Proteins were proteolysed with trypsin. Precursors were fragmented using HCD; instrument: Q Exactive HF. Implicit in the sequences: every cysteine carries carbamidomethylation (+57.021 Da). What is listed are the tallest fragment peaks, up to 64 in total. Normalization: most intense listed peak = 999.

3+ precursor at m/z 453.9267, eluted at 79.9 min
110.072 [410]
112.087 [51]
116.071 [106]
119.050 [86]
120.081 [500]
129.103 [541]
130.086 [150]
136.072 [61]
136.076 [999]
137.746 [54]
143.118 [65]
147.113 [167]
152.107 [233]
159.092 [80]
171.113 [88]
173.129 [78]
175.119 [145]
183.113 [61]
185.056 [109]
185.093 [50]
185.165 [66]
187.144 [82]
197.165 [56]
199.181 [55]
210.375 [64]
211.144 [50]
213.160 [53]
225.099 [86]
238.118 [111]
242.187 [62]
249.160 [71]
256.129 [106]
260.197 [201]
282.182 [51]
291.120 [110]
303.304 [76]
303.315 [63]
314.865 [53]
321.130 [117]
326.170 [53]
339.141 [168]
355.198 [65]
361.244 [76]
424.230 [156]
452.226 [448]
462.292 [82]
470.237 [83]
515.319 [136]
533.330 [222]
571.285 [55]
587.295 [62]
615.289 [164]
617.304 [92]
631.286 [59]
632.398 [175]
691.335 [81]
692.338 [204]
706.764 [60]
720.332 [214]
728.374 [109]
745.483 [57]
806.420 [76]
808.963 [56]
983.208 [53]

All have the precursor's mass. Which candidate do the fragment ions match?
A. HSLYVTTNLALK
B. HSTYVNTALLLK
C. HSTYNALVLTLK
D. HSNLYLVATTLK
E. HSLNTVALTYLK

D (HSNLYLVATTLK).

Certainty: 0.99
Marked peaks: 136.08 [imm Y]; 129.10 [y1-H2O+]; 452.23 [b4+]; 110.07 [imm H]; 533.33 [y5+]; 260.20 [y2+]; 632.40 [y6+]; 339.14 [b3+]; 147.11 [y1+]; 615.29 [b5+]; 424.23 [a4+]; 130.09 [y1-NH3+]; 515.32 [y5-H2O+]; 321.13 [b3-H2O+]; 728.37 [b6+]; 171.11 [int(VA)]; 225.10 [b2+]; 462.29 [y4+]; 361.24 [y3+]; 185.17 [int(LV-CO)]; 143.12 [int(VA-CO)]; 587.30 [a5+]; 242.19 [y2-H2O+]; 745.48 [y7+]; 213.16 [int(LV)]